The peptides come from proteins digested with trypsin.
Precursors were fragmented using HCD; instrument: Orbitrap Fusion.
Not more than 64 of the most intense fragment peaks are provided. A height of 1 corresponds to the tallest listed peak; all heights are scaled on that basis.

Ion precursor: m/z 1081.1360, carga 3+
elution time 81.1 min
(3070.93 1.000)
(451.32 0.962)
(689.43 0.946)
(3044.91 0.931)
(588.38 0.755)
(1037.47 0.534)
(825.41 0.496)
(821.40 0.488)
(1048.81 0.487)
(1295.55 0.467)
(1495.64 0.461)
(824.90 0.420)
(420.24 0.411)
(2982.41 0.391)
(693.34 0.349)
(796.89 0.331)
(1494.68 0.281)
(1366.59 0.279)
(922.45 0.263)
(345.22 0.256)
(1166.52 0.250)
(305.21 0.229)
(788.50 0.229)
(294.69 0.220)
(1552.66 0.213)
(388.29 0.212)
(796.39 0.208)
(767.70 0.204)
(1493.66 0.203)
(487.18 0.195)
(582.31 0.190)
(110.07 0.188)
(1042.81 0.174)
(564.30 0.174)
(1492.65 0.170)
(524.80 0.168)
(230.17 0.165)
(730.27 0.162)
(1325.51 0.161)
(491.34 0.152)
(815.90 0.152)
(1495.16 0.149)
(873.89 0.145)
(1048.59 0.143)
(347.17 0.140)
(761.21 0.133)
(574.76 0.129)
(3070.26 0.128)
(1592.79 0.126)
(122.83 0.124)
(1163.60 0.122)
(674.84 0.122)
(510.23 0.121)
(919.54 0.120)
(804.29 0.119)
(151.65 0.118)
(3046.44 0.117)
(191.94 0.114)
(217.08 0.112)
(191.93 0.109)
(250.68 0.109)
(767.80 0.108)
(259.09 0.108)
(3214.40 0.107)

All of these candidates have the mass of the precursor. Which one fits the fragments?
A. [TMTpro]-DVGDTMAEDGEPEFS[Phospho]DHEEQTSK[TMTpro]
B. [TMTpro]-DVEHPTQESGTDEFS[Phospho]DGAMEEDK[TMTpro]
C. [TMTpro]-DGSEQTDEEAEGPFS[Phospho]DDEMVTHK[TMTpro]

C = [TMTpro]-DGSEQTDEEAEGPFS[Phospho]DDEMVTHK[TMTpro]. Totals of matched b and y ions: 2 for A, 2 for B and 23 for C.

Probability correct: 99%
Annotation: 110.07 is immonium H, 217.08 is SE internal, 259.09 is EE internal, 294.69 is y2++, 305.21 is cleaved tag, 345.22 is y3++, 420.24 is b1, 451.32 is y1, 524.80 is y6++, 564.30 is b3, 582.31 is y7++, 588.38 is y2, 689.43 is y3, 693.34 is b4, 788.50 is y4, 796.39 is y11-H3PO4++, 796.89 is y11-H3PO4++ isotope, 821.40 is b5, 824.90 is y12-H3PO4++, 825.41 is y12-H3PO4++ isotope, 873.89 is y12++, 919.54 is y5, 922.45 is b6, 1037.47 is b7, 1048.59 is y6, 1163.60 is y7, 1166.52 is b8, 1295.55 is b9, 1366.59 is b10, 1495.64 is b11, 1552.66 is b12